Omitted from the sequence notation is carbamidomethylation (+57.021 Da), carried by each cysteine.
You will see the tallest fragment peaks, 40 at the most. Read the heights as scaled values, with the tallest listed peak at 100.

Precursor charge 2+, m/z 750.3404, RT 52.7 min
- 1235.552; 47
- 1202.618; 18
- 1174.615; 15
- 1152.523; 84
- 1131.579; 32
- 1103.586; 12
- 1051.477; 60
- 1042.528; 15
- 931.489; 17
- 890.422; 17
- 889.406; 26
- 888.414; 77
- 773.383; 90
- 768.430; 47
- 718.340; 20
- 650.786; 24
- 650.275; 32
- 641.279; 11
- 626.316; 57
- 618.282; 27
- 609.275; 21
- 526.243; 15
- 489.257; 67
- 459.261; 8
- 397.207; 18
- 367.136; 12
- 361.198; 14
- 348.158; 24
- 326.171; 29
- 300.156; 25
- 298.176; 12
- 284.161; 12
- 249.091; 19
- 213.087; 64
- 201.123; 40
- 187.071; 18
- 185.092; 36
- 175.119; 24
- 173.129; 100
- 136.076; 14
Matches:
  SIM[Oxidation]TYDFHGAWR: confident, 99%
Modifications: oxidation on M3; Formula: C68H94N18O19S; Calculated mass: 1498.6663 Da; Bonds covered: 9 of 11; Order not fixed by the main ion series: S1-I2, G9-A10
Assignments:
136.076  Y immonium
173.129  a2
175.119  y1
201.123  b2
249.091  internal M[Oxidation]T
284.161  b3-CH4SO
348.158  b3
361.198  y2
489.257  y4
526.243  y8++
618.282  y10-CH4SO++
626.316  y5
641.279  y10-H2O++
650.275  y10++
718.340  prec-CH4SO++
773.383  y6
888.414  y7
1051.477  y8
1152.523  y9
1235.552  y10-CH4SO

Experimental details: The sample material stems from Homo sapiens. The peptide ions were fragmented by HCD.